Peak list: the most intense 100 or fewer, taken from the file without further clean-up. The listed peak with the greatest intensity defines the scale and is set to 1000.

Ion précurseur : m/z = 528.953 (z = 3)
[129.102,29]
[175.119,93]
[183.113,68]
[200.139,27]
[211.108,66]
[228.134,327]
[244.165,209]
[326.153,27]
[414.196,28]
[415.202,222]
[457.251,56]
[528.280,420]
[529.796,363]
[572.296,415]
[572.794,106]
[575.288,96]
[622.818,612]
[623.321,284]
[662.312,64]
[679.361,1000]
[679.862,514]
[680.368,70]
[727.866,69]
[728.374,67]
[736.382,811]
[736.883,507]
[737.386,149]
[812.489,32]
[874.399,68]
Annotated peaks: {"175.119": "y1+", "200.139": "a2+", "211.108": "b2-NH3+", "228.134": "b2+", "572.296": "y10++", "572.794": "y10++ iso1", "575.288": "y5+", "622.818": "y11++", "623.321": "y11++ iso1", "679.361": "y12++", "679.862": "y12++ iso1", "680.368": "y12++ iso2", "727.866": "y13-NH3++", "728.374": "y13-NH3++ iso1", "736.382": "y13++", "736.883": "y13++ iso1", "737.386": "y13++ iso2", "874.399": "y8+"}
Suggested sequence: INLTIRPDSQSGQR
Assignment confidence: 0.99
Molecular formula: C65H113N23O23
Calculated monoisotopic mass: 1583.8380 Da
Share of listed intensity explained: 78%
Order taken from the database: I5-R6, P7-S9, Q10-Q13

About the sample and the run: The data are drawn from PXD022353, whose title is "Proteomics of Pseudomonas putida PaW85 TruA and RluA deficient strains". organism=Pseudomonas putida KT2440. Enzymatic digestion was performed using trypsin. Acquisition instrument: LTQ Orbitrap XL.